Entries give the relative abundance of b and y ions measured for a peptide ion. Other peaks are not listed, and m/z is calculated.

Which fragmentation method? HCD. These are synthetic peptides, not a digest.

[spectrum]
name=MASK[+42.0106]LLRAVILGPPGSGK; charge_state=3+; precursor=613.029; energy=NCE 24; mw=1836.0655
#M/Z, int, label
203.085, 0.09, b2
271.650, 0.09, y6^2+
290.117, 0.02, b3
300.161, 0.03, y7^2+
356.703, 0.09, y8^2+
413.245, 0.06, y9^2+
421.749, 0.11, b7^2+
445.241, 0.05, y5
457.268, 0.47, b8^2+
460.222, 0.02, b4
506.802, 0.46, b9^2+
542.293, 0.46, y6
563.344, 0.35, b10^2+
573.307, 0.02, b5
576.348, 0.08, y12^2+
599.315, 1.00, y7
619.886, 0.09, b11^2+
632.890, 0.11, y13^2+
648.397, 0.06, b12^2+
686.391, 0.02, b6
689.432, 0.11, y14^2+
712.399, 0.48, y8
774.485, 0.08, y15^2+
818.001, 0.51, y16^2+
825.483, 0.34, y9
842.492, 0.03, b7
853.520, 0.27, y17^2+
913.529, 0.20, b8
924.551, 0.02, y10
995.588, 0.02, y11
1012.597, 0.33, b9
1125.681, 0.22, b10
1238.765, 0.02, b11
1295.787, 0.02, b12

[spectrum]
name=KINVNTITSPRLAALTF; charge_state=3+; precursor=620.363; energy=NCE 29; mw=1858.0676
#M/Z, int, label
166.086, 0.63, y1
242.186, 0.02, b2
267.134, 0.38, y2
335.698, 0.02, b6^2+
356.229, 0.01, b3
442.764, 0.02, b8^2+
455.298, 0.03, b4
669.399, 0.01, b12^2+
670.388, 0.07, b6
704.917, 0.08, b13^2+
740.436, 0.41, b14^2+
783.472, 0.15, b7
796.978, 1.00, b15^2+
847.502, 0.69, b16^2+
884.520, 0.01, b8
888.530, 0.02, y8
975.562, 0.01, y9
1076.610, 0.05, y10

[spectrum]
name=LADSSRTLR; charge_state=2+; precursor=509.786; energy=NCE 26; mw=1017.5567
#M/Z, int, label
175.119, 0.29, y1
185.128, 0.09, b2
300.155, 0.04, b3
360.212, 1.00, y6^2+
389.251, 0.02, y3
417.725, 0.09, y7^2+
453.244, 0.08, y8^2+
630.321, 0.02, b6
844.452, 0.22, b8

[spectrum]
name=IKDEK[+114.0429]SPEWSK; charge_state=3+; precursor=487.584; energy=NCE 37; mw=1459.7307
#M/Z, int, label
147.113, 0.40, y1
234.145, 0.52, y2
242.186, 0.11, b2
323.663, 0.27, y5^2+
357.213, 0.06, b3
420.224, 0.62, y3
486.256, 0.10, b4
549.267, 0.31, y4
610.283, 0.08, y9^2+
646.320, 1.00, y5
674.331, 0.11, y10^2+
733.352, 0.46, y6
975.489, 0.06, y7
1219.559, 0.05, y9

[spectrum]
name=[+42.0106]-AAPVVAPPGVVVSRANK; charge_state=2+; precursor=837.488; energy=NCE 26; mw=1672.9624
#M/Z, int, label
282.145, 0.13, b3
381.213, 0.40, b4
480.282, 0.46, b5
513.806, 0.02, y10^2+
551.319, 0.13, b6
562.333, 0.62, y11^2+
575.326, 0.01, y5
597.851, 0.12, y12^2+
647.385, 0.05, y13^2+
674.394, 0.01, y6
745.446, 0.27, y15^2+
773.463, 0.04, y7
780.965, 0.06, y16^2+
929.553, 0.01, y9
1026.605, 0.09, y10
1123.658, 1.00, y11
1194.695, 0.31, y12
1293.764, 0.08, y13
1392.832, 0.01, y14